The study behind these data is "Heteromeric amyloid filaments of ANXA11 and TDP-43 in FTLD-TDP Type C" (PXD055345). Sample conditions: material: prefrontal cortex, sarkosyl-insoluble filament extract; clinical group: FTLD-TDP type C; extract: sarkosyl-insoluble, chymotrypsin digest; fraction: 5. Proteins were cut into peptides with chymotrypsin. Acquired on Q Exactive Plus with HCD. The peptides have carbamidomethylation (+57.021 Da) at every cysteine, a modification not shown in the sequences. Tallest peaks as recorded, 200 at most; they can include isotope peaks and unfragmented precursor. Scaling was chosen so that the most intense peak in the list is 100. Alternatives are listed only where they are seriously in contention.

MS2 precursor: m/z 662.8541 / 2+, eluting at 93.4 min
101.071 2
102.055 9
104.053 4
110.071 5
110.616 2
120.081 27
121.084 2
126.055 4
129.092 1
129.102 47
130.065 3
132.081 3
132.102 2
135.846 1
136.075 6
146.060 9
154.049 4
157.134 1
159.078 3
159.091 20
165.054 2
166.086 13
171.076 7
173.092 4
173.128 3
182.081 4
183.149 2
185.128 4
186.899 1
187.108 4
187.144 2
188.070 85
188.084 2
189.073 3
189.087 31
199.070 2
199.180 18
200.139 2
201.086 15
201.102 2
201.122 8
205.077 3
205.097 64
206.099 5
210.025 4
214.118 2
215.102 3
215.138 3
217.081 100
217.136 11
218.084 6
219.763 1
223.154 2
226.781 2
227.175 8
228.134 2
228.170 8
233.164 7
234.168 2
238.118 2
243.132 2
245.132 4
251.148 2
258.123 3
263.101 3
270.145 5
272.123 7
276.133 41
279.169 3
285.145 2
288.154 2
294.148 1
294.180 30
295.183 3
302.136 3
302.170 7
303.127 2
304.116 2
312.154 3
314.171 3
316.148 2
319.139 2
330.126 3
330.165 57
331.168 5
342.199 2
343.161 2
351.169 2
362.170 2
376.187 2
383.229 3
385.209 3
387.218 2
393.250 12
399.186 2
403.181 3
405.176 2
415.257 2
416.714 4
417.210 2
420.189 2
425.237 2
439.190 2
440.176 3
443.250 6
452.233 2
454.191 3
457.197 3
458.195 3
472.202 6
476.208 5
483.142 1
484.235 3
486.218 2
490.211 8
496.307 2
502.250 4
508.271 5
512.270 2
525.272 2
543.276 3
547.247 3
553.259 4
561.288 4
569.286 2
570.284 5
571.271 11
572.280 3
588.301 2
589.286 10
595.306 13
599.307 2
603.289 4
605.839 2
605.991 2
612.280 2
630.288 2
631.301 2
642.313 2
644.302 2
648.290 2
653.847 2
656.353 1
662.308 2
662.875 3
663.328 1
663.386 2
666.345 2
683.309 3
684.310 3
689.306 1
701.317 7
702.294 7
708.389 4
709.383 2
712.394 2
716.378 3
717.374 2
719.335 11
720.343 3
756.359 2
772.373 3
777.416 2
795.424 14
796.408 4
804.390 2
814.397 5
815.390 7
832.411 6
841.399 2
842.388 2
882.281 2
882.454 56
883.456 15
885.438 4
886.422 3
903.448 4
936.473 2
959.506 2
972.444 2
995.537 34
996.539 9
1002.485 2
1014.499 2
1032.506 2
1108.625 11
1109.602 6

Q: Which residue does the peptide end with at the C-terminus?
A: F = phenylalanine.

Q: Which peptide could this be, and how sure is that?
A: SEIISSISDVKF 99%

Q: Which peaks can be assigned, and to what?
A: [(217.081, "b2"), (330.165, "b3"), (882.454, "y8"), (995.537, "y9"), (189.087, "a2"), (294.180, "y2"), (120.081, "immonium F"), (883.456, "y8 isotope"), (795.424, "y7"), (166.086, "y1"), (595.306, "y5"), (393.250, "y3"), (1108.625, "y10"), (102.055, "immonium E"), (996.539, "y9 isotope"), (302.170, "a3"), (443.250, "b4"), (218.084, "b2 isotope"), (270.145, "int(ISS-H2O)"), (508.271, "y4"), (331.168, "b3 isotope"), (708.389, "y6"), (312.154, "b3-H2O"), (403.181, "int(SISD)"), (302.136, "int(SDV)"), (295.183, "y2 isotope"), (288.154, "int(ISS)"), (121.084, "immonium F isotope"), (777.416, "y7-H2O"), (599.307, "b6-H2O"), (199.070, "b2-H2O"), (712.394, "b7-H2O"), (425.237, "b4-H2O"), (512.270, "b5-H2O"), (316.148, "int(ISD)"), (415.257, "a4"), (653.847, "precursor-H2O++")]

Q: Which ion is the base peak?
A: The identity of the m/z 217.081 peak is b2: the first 2 residues (SE), charge 1+.